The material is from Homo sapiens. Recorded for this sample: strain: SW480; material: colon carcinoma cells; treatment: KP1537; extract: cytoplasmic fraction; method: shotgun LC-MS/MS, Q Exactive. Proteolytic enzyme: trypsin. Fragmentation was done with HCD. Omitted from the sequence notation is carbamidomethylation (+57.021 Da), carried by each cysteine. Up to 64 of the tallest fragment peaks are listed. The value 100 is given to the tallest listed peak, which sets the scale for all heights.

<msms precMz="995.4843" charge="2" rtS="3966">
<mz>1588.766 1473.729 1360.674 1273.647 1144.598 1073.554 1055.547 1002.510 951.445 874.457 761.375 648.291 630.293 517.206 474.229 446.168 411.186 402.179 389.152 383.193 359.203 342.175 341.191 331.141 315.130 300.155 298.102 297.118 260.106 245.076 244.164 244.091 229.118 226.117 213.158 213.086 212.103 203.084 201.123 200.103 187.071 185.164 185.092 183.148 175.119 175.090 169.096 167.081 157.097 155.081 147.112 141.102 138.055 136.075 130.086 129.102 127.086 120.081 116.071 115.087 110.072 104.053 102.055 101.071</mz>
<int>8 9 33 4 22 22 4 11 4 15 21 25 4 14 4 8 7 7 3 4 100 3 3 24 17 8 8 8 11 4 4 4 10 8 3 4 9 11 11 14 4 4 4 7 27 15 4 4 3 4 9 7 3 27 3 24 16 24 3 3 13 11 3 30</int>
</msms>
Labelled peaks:
mz,ion
175.119,y1 +R
359.203,y3 +PS
474.229,y4 +D
648.291,y6 +SS
761.375,y7 +L
874.457,y8 +I
1002.510,y9 +Q
1073.554,y10 +A
1144.598,y11 +A
1273.647,y12 +Q(+0.98)
1360.674,y13 +S
1473.729,y14 +I
1588.766,y15 +D
203.084,b2 +AM
331.141,b3 +Q
402.179,b4 +A
517.206,b5 +D
630.293,b6 +I
341.191,y3-H2O
342.175,y3-NH3
1055.547,y10-H2O
951.445,y18-NH3²⁺
175.090,a2
157.097,internal PS-CO
167.081,internal PS-H2O
185.092,internal PS
187.071,internal AD
200.103,internal QA
201.123,internal IS
213.086,internal DP
229.118,internal DI
260.106,internal MQ
300.155,internal ADI
315.130,internal QAD
446.168,internal MQAD
101.071,Q immonium
104.053,M immonium
Candidate sequences: {"AMQADISQ(+0.98)AAQILSSDPSR": "99%"}
Elemental formula: C81H136N24O32S
Theoretical neutral mass: 1988.9473 Da
Mass error: +3.4 ppm
Share of listed intensity explained: 71%
Bonds covered: 15 of 18
Protein: Lamina-associated polypeptide 2, isoform alpha (TMPO, P42166)
Precursor neutral mass: 1988.954 Da